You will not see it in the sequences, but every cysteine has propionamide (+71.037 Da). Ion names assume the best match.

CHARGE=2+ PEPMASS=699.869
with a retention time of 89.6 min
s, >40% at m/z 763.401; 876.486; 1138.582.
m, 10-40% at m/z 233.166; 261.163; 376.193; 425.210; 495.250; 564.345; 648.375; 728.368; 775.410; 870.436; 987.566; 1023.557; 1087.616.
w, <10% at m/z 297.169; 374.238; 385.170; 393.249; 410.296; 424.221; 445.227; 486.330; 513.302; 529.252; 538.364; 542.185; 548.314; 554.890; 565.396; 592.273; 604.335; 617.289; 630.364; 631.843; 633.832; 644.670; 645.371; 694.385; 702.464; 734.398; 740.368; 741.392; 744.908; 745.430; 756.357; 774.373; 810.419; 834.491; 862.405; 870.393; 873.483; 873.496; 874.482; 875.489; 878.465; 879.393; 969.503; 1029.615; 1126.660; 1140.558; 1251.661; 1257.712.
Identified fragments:
* 648.375 = y5
* 763.401 = y6 +D
* 876.486 = y7 +I
* 1023.557 = y8 +F
* 1138.582 = y9 +D
* 1251.661 = y10 +I
* 261.163 = b2 +FI
* 630.364 = y5-18
* 233.166 = a2
What it could be:
1) FIDFIDTCLIK	near certain
Modified residues: only the fixed ones | Chemical formula: C66H103N13O18S | Calculated mass: 1397.7265 Da | Explained intensity: 41% | Cleavages seen: 6 of 10 | Protein: Misshapen-like kinase 1 (MINK1, Q8N4C8) | Order not fixed by the main ion series: T7-K11

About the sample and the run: The origin of the sample is Homo sapiens. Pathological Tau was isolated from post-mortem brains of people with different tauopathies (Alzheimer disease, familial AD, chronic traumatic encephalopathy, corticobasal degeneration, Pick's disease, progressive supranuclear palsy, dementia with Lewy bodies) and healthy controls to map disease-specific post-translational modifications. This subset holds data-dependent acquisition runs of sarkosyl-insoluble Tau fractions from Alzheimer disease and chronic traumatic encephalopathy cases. Sample details: material: cerebral cortex; clinical group: chronic traumatic encephalopathy; extract: sarkosyl-insoluble fraction. Digest: trypsin. Tandem mass spectra were obtained on timsTOF Pro.